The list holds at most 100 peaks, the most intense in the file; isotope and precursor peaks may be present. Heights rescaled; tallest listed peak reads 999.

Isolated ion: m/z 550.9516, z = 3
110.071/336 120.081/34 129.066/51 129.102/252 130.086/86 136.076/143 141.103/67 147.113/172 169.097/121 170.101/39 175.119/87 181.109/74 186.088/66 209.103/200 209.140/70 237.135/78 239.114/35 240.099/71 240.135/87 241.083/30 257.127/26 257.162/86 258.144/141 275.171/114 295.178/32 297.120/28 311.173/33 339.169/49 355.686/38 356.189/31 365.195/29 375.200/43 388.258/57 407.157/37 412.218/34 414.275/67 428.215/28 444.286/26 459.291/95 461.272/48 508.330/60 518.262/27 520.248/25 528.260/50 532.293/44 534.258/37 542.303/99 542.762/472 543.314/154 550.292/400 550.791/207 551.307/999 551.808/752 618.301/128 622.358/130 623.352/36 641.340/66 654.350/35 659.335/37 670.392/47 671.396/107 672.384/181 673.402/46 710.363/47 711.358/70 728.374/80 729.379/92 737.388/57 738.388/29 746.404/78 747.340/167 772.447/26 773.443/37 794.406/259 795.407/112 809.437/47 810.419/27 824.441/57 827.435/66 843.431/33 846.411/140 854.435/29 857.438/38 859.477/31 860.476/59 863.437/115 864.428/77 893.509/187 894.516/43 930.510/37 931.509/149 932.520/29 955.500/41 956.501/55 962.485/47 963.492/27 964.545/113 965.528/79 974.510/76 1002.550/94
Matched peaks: y1-H2O (129.102), y1-NH3 (130.086), Y immonium (136.076), y1 (147.113), y2-H2O (257.162), y2-NH3 (258.144), y2 (275.171), b7 2+ (365.195), y3 (388.258), int(GDYA) (407.157), b4 (414.275), y4 (459.291), b5 (543.314), y5 (622.358), b6-H2O (654.350), y13 2+ (711.358), b7 (729.379), y6 (737.388), y6 M+1 (738.388), y7 (794.406), y7 M+1 (795.407), b8 (857.438)
Likeliest peptide: KTAIEEGQGDYALQK [near certain]
Calculated monoisotopic mass: 1649.8261 Da | Matched intensity: 22% | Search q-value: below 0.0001 | Order not shown by the fragments: K1-T2, A3-I4, E6-G7
Further peaks fit a co-eluting peptide: QQVEGWAER, 2+, precursor 551.77. Ions: y1 (175.119), b2 (257.127), y3 (375.200), y5 (618.301), y6 (747.340), y7 (846.411)

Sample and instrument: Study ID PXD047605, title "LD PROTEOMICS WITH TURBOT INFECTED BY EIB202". The biological source of the sample is Scophthalmus maximus. Experimental condition: material: liver lipid droplets; time: 48 hours post-injection; treatment: PBS injection (control). The digesting enzyme was trypsin. Setup: Q Exactive HF, HCD.